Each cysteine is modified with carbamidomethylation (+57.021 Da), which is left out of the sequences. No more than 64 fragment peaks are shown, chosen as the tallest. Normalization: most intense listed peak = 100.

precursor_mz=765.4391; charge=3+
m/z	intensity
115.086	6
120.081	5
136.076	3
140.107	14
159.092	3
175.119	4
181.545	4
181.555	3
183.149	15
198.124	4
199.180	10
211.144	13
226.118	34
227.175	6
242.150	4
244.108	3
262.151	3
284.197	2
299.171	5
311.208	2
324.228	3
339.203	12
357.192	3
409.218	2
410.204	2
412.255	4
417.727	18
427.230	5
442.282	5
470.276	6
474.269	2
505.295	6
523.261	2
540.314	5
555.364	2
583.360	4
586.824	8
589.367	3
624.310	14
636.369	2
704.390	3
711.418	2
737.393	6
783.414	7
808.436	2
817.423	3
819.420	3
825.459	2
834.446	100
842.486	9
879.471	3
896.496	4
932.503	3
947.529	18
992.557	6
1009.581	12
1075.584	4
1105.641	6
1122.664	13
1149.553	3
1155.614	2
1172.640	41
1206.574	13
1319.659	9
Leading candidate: LLGWIQNK(+56.03)LPQLPITNFSR (0.90)
Bonds covered: 17 of 18 | Neutral mass: 2293.295 Da
Fragment assignments: F immonium = 120.081; W immonium = 159.092; y1 = 175.119; int LP-CO = 183.149; int PQ-CO = 198.124; a2 = 199.180; int LP = 211.144; int PQ = 226.118; b2 = 227.175; int IQ = 242.150; int GW = 244.108; y2 = 262.151; b3 = 284.197; int NK(+56.03) = 299.171; int LPI = 324.228; int LPQ = 339.203; int LGW = 357.192; y3 = 409.218; int NK(+56.03)L = 412.255; y7++ = 417.727; int QNK(+56.03) = 427.230; a4 = 442.282; b4 = 470.276; y8++ = 474.269; b8++ = 505.295; y4 = 523.261; int IQNK(+56.03) = 540.314; a5 = 555.364; b5 = 583.360; y10++ = 586.824; y5 = 624.310; b6 = 711.418; y6 = 737.393; b7-NH3 = 808.436; y7-NH3 = 817.423; b7 = 825.459; y7 = 834.446; y8 = 947.529; b8-NH3 = 992.557; b8 = 1009.581; y9 = 1075.584; b9-NH3 = 1105.641; b9 = 1122.664; y10-NH3 = 1155.614; y10 = 1172.640

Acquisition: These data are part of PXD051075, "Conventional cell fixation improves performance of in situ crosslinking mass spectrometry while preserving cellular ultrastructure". Species in the dataset: Escherichia coli and Homo sapiens. The sample: strain: A549; material: cells; treatment: 4% formaldehyde fixation; dose: 1 mM labeling reagent; time: 30 min labeling; medium: Ham's F-12K with 10% FBS. enzyme=trypsin. Spectra from Orbitrap Eclipse, fragmentation method HCD.